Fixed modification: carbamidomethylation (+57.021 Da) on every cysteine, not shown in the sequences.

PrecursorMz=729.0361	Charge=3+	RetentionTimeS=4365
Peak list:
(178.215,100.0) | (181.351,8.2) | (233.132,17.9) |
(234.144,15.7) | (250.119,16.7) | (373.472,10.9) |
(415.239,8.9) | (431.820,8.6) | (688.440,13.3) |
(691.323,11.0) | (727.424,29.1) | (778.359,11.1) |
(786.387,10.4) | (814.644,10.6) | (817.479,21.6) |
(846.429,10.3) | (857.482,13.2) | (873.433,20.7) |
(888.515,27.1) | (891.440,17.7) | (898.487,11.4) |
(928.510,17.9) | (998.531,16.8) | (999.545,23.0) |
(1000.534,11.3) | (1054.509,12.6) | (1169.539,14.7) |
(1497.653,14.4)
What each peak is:
234.144,y2+ +SK
688.440,y5+ +K(gg)LV
817.479,y6+ +E
888.515,y7+ +A
691.323,b5+
778.359,b6+ +S
891.440,b7+ +L
1054.509,b8+ +Y
1169.539,b9+ +D
1497.653,b12+ +QAE
999.545,y8-NH3+
873.433,b7-H2O+
250.119,a2+
Candidate: NYLHYSLYDQAEK(gg)LVSK
Confidence: 99%
Chemical formula: C99H149N25O31
Theoretical neutral mass: 2184.0851 Da
Mass error: +0.6 ppm
Explained intensity: 43%
Bond coverage: 9 of 16
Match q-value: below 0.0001
Protein: 26S proteasome non-ATPase regulatory subunit 3 (PSMD3, O43242)
Species: Homo sapiens

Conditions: The sample material stems from Homo sapiens. Protease used: trypsin. Spectra were recorded on Orbitrap Fusion Lumos using HCD fragmentation.